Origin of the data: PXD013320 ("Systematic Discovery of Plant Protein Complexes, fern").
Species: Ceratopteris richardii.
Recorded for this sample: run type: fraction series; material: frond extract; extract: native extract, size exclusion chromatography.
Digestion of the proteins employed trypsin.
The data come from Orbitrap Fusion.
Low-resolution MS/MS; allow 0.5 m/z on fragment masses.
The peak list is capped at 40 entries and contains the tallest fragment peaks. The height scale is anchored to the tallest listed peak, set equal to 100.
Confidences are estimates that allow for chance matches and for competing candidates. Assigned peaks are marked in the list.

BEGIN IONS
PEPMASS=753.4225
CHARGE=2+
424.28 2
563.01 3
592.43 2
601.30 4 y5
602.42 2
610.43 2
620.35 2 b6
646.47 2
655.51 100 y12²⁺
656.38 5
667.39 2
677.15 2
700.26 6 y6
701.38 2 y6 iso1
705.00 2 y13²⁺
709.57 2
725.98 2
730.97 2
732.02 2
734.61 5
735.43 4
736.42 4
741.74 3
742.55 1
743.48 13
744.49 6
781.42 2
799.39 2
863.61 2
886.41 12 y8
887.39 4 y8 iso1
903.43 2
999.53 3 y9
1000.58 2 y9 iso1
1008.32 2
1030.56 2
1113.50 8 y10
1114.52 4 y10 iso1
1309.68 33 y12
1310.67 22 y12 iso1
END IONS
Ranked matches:
#1 PVPVNISVVGYYAK	very strong, 99%
Mods: none
Elemental formula: C72H112N16O19
Intensity explained: 73%
Cleavages seen: 7 of 13
From protein: glutamate synthase (ferredoxin) (KP509_38G027700, A0A8T2Q2J3)